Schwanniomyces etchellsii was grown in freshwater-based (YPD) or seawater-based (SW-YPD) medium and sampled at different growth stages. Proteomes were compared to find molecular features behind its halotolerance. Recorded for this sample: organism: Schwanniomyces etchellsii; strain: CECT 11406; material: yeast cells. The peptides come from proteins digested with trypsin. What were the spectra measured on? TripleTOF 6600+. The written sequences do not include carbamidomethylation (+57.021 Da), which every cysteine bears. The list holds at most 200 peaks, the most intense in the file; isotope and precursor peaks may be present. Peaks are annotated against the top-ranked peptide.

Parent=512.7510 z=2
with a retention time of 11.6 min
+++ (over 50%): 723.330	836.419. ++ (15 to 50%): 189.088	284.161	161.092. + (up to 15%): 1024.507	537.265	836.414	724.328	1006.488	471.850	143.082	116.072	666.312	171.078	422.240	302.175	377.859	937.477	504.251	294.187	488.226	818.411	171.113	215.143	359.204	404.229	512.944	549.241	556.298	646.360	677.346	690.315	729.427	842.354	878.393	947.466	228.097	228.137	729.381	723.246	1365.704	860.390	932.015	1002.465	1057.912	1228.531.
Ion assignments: 161.092 [a2], 171.078 [b2-H2O], 171.113 [internal LG], 189.088 [b2], 284.161 [b3-H2O], 294.187 [y2], 302.175 [b3], 404.229 [y3-H2O], 422.240 [y3], 488.226 [b5], 537.265 [y4], 666.312 [y5], 723.330 [y6], 724.328 [y6 13C], 818.411 [y7-H2O], 836.414 [y7], 860.390 [b8-H2O], 878.393 [b8], 937.477 [y8]
Candidate: STLGEDQFK, probability 99%
Formula: C44H69N11O17
Theoretical neutral mass: 1023.4873 Da
Mass error: +0.2 ppm
Intensity explained: 61%
Neutral mass: 1023.487 Da
Residues the ladder does not order: none